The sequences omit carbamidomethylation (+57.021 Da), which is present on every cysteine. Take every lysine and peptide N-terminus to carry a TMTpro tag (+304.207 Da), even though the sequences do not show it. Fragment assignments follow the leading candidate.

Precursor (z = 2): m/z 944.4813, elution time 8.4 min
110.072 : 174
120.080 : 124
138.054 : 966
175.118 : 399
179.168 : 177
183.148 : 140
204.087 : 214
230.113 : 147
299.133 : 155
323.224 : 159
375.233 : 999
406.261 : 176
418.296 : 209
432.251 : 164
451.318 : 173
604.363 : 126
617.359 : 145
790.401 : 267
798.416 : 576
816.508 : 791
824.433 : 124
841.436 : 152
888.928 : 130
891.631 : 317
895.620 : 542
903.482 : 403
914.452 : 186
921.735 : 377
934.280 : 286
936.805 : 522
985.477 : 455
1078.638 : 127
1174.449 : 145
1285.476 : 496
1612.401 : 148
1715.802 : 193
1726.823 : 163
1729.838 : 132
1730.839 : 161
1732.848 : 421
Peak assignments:
ion	m/z
y1	175.118
y3	375.233
y7	790.401
y8	903.482
b6	985.477
Matches:
#1 SYDLSDITQADLSR [probable]
Formula: C74[13C]7H131N19[15N]2O30 | Monoisotopic mass: 1886.9546 Da | Mass error: -3.5 ppm | Explained intensity: 21% | Bonds covered: 4 of 13 | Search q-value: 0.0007 | Protein match: Leucine-rich repeat and calponin homology domain-containing protein 4 (LRCH4, O75427) | Observed mass: 1886.948 Da

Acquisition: Sample from Homo sapiens. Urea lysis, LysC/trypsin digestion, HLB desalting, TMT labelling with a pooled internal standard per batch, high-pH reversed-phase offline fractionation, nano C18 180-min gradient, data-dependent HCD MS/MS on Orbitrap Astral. The sample: run type: fraction series; material: spinal cord tissue; extract: high-pH reversed-phase peptide fraction; fraction: 60. Proteolytic enzyme: trypsin. Recorded with HCD fragmentation (instrument: Orbitrap Astral).